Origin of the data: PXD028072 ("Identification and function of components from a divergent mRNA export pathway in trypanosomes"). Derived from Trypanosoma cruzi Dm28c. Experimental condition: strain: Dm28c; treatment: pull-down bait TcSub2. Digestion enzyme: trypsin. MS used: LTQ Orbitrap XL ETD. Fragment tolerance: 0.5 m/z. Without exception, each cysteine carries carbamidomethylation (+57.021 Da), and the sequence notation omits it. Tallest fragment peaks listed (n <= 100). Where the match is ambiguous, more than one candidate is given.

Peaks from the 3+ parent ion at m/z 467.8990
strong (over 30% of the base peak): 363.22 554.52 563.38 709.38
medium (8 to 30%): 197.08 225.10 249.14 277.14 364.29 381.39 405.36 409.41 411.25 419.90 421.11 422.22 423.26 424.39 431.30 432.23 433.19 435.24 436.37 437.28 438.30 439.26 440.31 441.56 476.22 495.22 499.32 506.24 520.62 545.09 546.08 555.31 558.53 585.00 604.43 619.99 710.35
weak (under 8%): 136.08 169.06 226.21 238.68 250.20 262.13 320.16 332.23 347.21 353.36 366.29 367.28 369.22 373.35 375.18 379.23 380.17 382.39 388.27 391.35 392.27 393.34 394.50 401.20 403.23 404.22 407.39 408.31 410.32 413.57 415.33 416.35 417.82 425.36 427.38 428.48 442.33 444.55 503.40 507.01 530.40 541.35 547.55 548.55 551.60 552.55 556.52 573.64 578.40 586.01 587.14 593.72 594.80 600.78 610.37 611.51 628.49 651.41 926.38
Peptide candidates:
- YLQDKDYLGMR (99%)
Error: -0.5 ppm
Neutral mass: 1400.675 Da
Residues whose order the peaks leave open: D4-Y7, G9-R11
Peak annotations: {"563.38": "y9++", "554.52": "y9-H2O++", "363.22": "y3", "249.14": "a2", "476.22": "y4", "619.99": "y10++", "499.32": "y8++", "405.36": "b3", "277.14": "b2", "364.29": "y3 M+1", "520.62": "b8++", "926.38": "b7"}